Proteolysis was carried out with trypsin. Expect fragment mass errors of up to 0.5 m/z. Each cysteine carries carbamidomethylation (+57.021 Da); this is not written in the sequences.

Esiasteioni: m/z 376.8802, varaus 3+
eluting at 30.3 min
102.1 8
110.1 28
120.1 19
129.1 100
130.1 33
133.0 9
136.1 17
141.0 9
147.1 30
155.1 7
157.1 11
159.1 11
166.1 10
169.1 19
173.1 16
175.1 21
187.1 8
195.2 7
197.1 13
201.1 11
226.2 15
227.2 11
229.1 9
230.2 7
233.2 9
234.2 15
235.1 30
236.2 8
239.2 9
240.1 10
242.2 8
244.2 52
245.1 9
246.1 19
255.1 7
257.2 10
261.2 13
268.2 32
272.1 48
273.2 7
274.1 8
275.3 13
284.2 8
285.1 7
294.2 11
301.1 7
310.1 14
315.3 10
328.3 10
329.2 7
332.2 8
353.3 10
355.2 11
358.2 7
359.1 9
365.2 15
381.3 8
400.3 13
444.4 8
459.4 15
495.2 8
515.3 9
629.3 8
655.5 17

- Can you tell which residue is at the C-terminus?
  Residue: lysine (K).

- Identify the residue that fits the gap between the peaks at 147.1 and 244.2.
  That is a gap of 97.1, so it matches proline (P) (residue mass 97.1).

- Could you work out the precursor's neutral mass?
  1127.619 Da, i.e. (m/z − 1.00728) × 3.

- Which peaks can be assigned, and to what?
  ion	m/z
y1	147.1
y2	244.2
y4	444.4
y7(2+)	365.2
b4	400.3
y1-H2O	129.1
y2-H2O	226.2
b3-NH3	268.2
a3	257.2
y5 or y10(2+)	515.3

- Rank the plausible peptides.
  {"VKGDVDASLPK": "probable", "EAALEAAVLNK": "unlikely"}

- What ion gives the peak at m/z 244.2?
  The annotation at m/z 244.2 is y2, which stands for the last 2 residues (PK), charge 1+.

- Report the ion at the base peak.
  That peak, m/z 129.1, is y1-H2O: the last residue (K), charge 1+ after loss of water.